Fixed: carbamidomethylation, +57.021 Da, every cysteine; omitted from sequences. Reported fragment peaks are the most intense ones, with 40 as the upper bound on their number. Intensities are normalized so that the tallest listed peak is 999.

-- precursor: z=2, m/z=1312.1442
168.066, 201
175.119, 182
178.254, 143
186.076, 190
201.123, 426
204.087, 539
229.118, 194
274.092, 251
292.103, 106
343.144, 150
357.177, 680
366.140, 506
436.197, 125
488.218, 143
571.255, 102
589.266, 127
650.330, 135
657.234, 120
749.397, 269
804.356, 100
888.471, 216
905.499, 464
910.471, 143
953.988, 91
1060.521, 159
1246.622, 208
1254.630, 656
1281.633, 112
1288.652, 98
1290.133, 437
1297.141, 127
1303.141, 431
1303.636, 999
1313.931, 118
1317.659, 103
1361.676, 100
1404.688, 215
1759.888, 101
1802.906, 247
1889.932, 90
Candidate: DIQMTQSPSTLSASVGDRVTITCR (0.99)
Elemental formula: C106H183N33O40S2; Monoisotopic mass: 2622.2742 Da; Precursor error: -0.1 ppm; Intensity explained: 66%; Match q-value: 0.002; Precursor neutral mass: 2622.274 Da
Peak identities:
175.119	y1
201.123	a2
229.118	b2
357.177	b3
436.197	y3
488.218	b4
571.255	b5-H2O
589.266	b5
650.330	y5
749.397	y6
804.356	b7
888.471	y7-NH3
905.499	y7
910.471	y17 2+
953.988	y18 2+
1060.521	y9-NH3
1246.622	y11-NH3
1254.630	y23 2+
1303.141	p-H2O 2+
1303.636	p-NH3 2+
1317.659	y12-NH3
1404.688	y13-NH3
1802.906	y17-NH3
1889.932	y18-NH3

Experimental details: Sample source (organism): Homo sapiens. Sample conditions: material: blood plasma IgG; clinical group: healthy control. The digestion used trypsin. Fragmentation was carried out by HCD, with Orbitrap Fusion Lumos as the instrument.